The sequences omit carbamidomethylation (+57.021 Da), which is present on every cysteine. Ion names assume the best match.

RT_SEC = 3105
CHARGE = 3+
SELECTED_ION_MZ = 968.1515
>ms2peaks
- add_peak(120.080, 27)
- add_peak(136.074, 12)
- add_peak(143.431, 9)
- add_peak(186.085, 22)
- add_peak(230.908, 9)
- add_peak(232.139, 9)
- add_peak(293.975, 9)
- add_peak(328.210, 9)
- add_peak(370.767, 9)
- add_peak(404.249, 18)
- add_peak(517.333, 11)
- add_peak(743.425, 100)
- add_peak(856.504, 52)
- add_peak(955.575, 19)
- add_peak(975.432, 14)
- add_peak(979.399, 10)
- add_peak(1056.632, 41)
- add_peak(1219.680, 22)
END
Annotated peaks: 743.425 is y7; 856.504 is y8; 1056.632 is y10; 120.080 is imm(F); 1219.680 is y11; 186.085 is b2; 955.575 is y9; 404.249 is y4; 136.074 is imm(Y); 517.333 is y5
Ranked matches:
1. GQPIFHYMGTSTFSEYTVLPEISVAK (confidence 90%)
Elemental formula: C134H200N30O40S | Calculated monoisotopic mass: 2901.4259 Da | Precursor mass error: +2.3 ppm | Explained intensity: 81% | Bonds covered: 8 of 25 | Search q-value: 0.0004

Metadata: The digesting enzyme was trypsin. Precursors were fragmented using HCD; instrument: Orbitrap Exploris 480.